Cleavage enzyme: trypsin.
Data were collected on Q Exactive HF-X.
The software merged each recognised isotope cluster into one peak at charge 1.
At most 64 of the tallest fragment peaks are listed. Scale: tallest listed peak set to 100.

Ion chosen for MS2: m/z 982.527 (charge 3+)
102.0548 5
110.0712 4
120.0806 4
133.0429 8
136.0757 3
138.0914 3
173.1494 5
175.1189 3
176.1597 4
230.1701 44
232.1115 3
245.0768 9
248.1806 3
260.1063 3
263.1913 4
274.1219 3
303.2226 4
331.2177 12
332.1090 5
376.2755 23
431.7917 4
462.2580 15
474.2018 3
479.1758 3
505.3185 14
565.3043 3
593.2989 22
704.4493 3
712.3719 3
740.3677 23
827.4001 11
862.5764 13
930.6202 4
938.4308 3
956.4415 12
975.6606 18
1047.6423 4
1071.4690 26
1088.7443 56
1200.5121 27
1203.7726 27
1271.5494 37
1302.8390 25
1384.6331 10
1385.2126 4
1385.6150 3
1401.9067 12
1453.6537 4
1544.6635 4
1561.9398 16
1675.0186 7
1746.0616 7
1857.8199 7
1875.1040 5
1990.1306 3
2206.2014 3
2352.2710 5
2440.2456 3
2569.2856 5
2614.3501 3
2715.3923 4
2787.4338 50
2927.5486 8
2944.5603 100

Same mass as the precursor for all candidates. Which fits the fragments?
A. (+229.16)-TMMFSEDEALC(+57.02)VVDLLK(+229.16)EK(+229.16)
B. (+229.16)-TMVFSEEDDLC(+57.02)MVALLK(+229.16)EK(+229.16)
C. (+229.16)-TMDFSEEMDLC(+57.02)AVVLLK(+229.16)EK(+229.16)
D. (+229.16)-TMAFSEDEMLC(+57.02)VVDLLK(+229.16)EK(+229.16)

A. Ion types: b and y; matched: 27 for A, 9 for B, 11 for C and 17 for D.

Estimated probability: 0.99
Peak labels: 376.2755 (y1 +K(+229.16)), 505.3185 (y2 +E), 862.5764 (y3 +K(+229.16)), 431.7917 (y3++), 975.6606 (y4 +L), 1088.7443 (y5 +L), 1203.7726 (y6 +D), 1302.8390 (y7 +V), 1401.9067 (y8 +V), 1561.9398 (y9 +C(+57.02)), 1675.0186 (y10 +L), 1746.0616 (y11 +A), 1875.1040 (y12 +E), 1990.1306 (y13 +D), 2206.2014 (y15 +SE), 331.2177 (b1 +(+229.16)-T), 462.2580 (b2 +M), 593.2989 (b3 +M), 740.3677 (b4 +F), 827.4001 (b5 +S), 956.4415 (b6 +E), 1071.4690 (b7 +D), 1200.5121 (b8 +E), 1271.5494 (b9 +A), 1384.6331 (b10 +L), 1544.6635 (b11 +C(+57.02)), 1857.8199 (b14 +VVD), 938.4308 (b6-H2O), 303.2226 (a1), 565.3043 (a3), 712.3719 (a4), 232.1115 (int(C(+57.02)V-CO)), 245.0768 (int(ED)), 260.1063 (int(C(+57.02)V)), 274.1219 (int(LC(+57.02))), 332.1090 (int(SED)), 474.2018 (int(EALC(+57.02))), 479.1758 (int(FSED)), 102.0548 (immonium E), 120.0806 (immonium F), 133.0429 (immonium C(cam)), 230.1701 (whole tag)